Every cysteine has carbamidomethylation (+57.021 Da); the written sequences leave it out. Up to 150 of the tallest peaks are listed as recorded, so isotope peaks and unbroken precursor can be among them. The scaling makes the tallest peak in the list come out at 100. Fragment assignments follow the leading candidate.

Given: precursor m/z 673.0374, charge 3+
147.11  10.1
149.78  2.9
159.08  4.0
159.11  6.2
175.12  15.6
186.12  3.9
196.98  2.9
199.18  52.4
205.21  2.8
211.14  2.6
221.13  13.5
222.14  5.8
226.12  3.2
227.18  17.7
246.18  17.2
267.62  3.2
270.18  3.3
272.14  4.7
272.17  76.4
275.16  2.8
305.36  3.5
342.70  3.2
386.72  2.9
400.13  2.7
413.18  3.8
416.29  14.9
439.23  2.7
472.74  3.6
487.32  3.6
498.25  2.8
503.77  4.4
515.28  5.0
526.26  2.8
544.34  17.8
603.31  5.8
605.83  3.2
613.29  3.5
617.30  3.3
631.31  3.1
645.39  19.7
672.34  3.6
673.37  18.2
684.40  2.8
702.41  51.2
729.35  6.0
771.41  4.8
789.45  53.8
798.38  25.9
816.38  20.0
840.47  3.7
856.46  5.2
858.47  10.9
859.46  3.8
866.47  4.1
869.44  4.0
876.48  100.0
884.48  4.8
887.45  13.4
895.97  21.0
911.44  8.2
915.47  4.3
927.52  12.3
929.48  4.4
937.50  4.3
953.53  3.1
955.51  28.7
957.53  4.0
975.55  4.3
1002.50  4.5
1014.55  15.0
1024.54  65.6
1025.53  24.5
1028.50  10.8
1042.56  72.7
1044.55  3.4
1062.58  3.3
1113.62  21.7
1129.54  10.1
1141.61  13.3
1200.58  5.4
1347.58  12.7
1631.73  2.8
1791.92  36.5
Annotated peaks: 147.11 [y1 +K], 246.18 [y2 +V], 416.29 [y4 +GI], 487.32 [y5 +A], 544.34 [y6 +G], 645.39 [y7 +T], 702.41 [y8 +G], 789.45 [y9 +S], 876.48 [y10 +S], 975.55 [y11 +V], 1062.58 [y12 +S], 227.18 [b2 +LL], 884.48 [b8], 955.51 [b9 +A], 1042.56 [b10 +S], 684.40 [y8-H2O], 342.70 [y8-H2O++], 858.47 [y10-H2O], 859.46 [y10-NH3], 957.53 [y11-H2O], 887.45 [y19-NH3++], 866.47 [b8-H2O], 937.50 [b9-H2O], 1024.54 [b10-H2O], 605.83 [b12-H2O++], 199.18 [a2], 159.08 [int. AS], 270.18 [int. GIV]
Top candidate: LLTDRPSTASVSSGTGAGIVK
Certainty: near certain, 99%
Share of listed intensity explained: 54% | Bonds covered: 13 of 20 | Taxon: Verticillium dahliae | Observed mass: 2016.090 Da

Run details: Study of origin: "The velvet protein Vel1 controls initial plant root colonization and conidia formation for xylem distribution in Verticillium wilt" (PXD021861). Organism(s): Verticillium dahliae JR2. Recorded for this sample: strain: JR2; material: mycelium; medium: potato dextrose medium; time: 72 h growth; extract: GFP-Trap affinity pull-down. Digestion was done with trypsin. Run on Q Exactive HF. Multiply charged fragments may be listed at their singly charged m/z, since the data were charge-deconvoluted.